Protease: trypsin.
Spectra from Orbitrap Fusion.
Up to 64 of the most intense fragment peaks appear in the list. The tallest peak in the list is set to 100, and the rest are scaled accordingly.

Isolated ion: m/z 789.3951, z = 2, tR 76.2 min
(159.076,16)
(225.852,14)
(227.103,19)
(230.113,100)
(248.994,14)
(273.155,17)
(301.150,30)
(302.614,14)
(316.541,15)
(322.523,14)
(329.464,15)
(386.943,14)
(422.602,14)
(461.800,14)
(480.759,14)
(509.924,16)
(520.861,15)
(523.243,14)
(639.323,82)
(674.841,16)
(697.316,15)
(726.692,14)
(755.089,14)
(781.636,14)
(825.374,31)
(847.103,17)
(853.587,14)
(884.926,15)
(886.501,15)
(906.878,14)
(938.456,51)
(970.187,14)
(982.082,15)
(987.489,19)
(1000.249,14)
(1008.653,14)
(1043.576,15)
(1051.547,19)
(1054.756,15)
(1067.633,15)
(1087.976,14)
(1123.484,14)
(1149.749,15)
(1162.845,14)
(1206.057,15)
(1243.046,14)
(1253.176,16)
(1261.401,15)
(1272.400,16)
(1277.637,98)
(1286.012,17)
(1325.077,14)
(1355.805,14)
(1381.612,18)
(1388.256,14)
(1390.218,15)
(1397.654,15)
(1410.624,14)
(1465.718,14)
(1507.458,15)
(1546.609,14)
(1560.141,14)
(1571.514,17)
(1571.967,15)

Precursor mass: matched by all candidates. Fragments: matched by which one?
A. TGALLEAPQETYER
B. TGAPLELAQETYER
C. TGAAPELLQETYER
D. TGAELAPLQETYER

C, i.e. TGAAPELLQETYER. Tally of matched b and y ions: 5 for A, 5 for B, 10 for C and 6 for D.

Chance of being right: 99%
Assignments: {"b3": 230.113, "y10": 1277.637, "y10^2": 639.323, "y7": 938.456, "y6": 825.374, "b4": 301.150, "y8": 1051.547, "a4": 273.155, "b2": 159.076, "y11^2": 674.841, "y5": 697.316}